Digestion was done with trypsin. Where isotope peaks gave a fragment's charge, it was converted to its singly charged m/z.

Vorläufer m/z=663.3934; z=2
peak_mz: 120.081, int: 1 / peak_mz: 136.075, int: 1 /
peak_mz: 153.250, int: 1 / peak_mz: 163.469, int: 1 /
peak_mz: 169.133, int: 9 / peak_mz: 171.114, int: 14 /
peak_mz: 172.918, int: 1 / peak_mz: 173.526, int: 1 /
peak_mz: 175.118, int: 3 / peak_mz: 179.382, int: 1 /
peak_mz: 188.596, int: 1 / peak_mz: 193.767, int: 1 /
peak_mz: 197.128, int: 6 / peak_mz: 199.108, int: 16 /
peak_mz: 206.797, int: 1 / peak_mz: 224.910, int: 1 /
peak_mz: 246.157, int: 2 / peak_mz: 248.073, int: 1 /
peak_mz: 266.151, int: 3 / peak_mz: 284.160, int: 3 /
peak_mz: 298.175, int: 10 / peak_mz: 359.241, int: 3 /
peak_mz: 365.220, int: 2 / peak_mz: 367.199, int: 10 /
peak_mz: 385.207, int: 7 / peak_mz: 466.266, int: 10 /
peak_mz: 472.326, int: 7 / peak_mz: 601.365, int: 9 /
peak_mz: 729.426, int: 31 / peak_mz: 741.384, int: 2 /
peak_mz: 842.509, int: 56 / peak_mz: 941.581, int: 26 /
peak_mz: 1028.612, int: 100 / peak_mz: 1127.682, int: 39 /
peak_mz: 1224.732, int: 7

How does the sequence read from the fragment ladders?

With a charge of 2+, the precursor at m/z 663.3934 amounts to 1324.772 Da as a neutral molecule.

y series, read from the C-terminus, starting from water plus a proton (19.018):
y1 175.118: +156.100 = R
y2 246.157: +71.039 = A
y3 359.241: +113.084 = L/I
y4 472.326: +113.085 = L/I
y5 601.365: +129.039 = E
y6 729.426: +128.061 = Q
y7 842.509: +113.083 = L/I
y8 941.581: +99.072 = V
y9 1028.612: +87.031 = S
y10 1127.682: +99.070 = V
y11 1224.732: +97.050 = P
Spacing between the final y ion and MH+: 101.05 = T

b series, reading in from the N-terminus, initial value a proton (1.007):
b2 199.108: +198.101 = possibly P + T
b3 298.175: +99.067 = V
b4 385.207: +87.032 = S

The peptide comes out as TPVSVLQELLAR, calculated mass 1324.771 Da. The ladders do not distinguish L from I.

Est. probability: 0.99
Annotation: internal-PV-CO 169.13, a2 171.11, y1 175.12, internal-PV 197.13, b2 199.11, y2 246.16, internal-PVS-H2O 266.15, internal-PVS 284.16, b3 298.18, y3 359.24, y6²⁺ 365.22, b4-H2O 367.20, b4 385.21, b5-H2O 466.27, y4 472.33, y5 601.37, y6 729.43, y7 842.51, y8 941.58, y9 1028.61, y10 1127.68, y11 1224.73